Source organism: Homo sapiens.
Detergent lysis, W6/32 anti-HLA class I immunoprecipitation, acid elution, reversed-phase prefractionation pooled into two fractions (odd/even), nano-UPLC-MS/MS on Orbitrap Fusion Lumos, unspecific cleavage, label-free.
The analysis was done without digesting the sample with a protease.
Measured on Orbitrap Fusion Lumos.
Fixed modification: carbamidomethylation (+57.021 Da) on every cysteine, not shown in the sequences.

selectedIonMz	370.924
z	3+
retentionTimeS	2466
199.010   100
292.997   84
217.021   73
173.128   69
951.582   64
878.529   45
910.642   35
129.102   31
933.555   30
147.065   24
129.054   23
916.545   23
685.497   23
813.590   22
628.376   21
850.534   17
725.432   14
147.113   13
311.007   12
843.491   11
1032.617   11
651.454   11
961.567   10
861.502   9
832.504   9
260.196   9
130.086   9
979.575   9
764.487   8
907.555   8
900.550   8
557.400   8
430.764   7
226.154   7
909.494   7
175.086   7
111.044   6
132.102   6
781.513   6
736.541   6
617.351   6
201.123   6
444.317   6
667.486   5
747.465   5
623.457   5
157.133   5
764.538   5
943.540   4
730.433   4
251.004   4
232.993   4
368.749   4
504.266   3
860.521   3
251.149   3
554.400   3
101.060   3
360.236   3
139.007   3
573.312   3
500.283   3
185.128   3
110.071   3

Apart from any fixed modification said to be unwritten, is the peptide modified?
No modification to report.

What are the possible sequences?
SLPKKLALLK, probability 0.99

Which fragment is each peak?
129.102 y1-H2O; 130.086 y1-NH3; 147.113 y1; 173.128 a2; 201.123 b2; 260.196 y2; 444.317 y4; 557.400 y5; 651.454 PKKLAL internal; 685.497 y6; 813.590 y7; 910.642 y8

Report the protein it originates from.
Leydig cell tumor 10 kDa protein homolog (C19orf53, Q9UNZ5), residues 72 to 81.

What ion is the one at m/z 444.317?
m/z 444.317 represents y4, namely the last 4 residues (ALLK), charge 1+.

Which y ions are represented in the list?
y1, y2, y4, y5, y6, y7 and y8.